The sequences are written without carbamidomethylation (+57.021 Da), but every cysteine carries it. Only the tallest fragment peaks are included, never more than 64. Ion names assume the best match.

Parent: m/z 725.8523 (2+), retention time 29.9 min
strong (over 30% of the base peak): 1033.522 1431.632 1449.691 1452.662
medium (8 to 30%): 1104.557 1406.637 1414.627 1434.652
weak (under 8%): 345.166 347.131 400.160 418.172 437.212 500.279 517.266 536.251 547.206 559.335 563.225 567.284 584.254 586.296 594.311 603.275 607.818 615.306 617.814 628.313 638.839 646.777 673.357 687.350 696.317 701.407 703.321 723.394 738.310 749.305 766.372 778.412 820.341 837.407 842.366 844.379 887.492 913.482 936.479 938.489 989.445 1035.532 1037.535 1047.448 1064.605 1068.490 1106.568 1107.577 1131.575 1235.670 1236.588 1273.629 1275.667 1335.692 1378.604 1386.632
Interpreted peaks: 437.212 [y3], 766.372 [y6], 837.407 [y7], 936.479 [y8], 1033.522 [y9], 517.266 [y9^2], 1104.557 [y10], 347.131 [b3], 418.172 [b4], 607.818 [y11-H2O^2], 400.160 [b4-H2O]
Leading candidate: MSQAPVAESLFDR
Reliability: 99%
Other contenders: n/a
Chemical formula: C62H99N17O21S; Calculated mass: 1449.6922 Da; Mass error: -1.5 ppm; Matched intensity: 25%; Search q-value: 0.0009; Taxon: Periconia digitata; Order not shown by the fragments: M1-Q3, E8-L10, F11-R13

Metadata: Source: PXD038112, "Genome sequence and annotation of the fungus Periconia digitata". Organism: Periconia digitata. Conditions of this sample: strain: Y3 (CNCM I-4278); material: mycelium. The proteins underwent trypsin digestion. What were the spectra measured on? timsTOF Pro.